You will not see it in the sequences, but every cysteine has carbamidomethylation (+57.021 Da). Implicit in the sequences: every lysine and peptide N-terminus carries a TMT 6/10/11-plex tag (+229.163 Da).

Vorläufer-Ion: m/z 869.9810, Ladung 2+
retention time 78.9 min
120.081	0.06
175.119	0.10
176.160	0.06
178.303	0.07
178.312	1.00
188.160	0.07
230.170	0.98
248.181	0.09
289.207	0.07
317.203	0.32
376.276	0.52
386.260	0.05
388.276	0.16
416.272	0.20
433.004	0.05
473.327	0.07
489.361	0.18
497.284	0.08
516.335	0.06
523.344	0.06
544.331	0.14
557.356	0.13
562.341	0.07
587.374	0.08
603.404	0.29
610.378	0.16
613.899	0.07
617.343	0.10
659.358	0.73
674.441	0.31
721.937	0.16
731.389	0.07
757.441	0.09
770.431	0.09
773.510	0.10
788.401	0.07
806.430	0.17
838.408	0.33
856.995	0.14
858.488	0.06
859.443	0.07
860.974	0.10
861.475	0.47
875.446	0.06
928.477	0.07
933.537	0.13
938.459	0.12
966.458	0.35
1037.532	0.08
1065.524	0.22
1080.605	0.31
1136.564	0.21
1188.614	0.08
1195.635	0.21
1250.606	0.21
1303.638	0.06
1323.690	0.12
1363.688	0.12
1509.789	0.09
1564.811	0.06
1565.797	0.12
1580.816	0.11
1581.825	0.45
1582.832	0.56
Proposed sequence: SVQDFCVANLK
How sure: 0.99
Modified residues: only the fixed ones; Precursor mass error: -0.9 ppm; Share of listed intensity explained: 58%; Backbone bonds with an ion: 10 of 10; Measured neutral mass: 1737.947 Da; Order not fixed by the main ion series: none
Ion assignments:
  120.081 F immonium
  230.170 tag ion
  289.207 a(1)
  317.203 b(1)
  376.276 y(1)
  388.276 a(2)
  416.272 b(2)
  489.361 y(2)
  516.335 a(3)
  544.331 b(3)
  603.404 y(3)
  659.358 b(4)
  674.441 y(4)
  773.510 y(5)
  806.430 b(5)
  860.974 precursor-H2O²⁺
  861.475 precursor-NH3²⁺
  933.537 y(6)
  938.459 a(6)
  966.458 b(6)
  1037.532 a(7)
  1065.524 b(7)
  1080.605 y(7)
  1136.564 b(8)
  1195.635 y(8)
  1250.606 b(9)
  1323.690 y(9)
  1363.688 b(10)

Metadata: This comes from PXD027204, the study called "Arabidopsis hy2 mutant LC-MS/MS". Sample from Arabidopsis thaliana. Recorded for this sample: strain: Col-4; material: seedlings; genotype: wild type; medium: half-strength Murashige and Skoog, 1% sucrose, agar; fraction: 5. Proteolysis: trypsin. Run on Orbitrap Fusion Lumos, fragmented with HCD.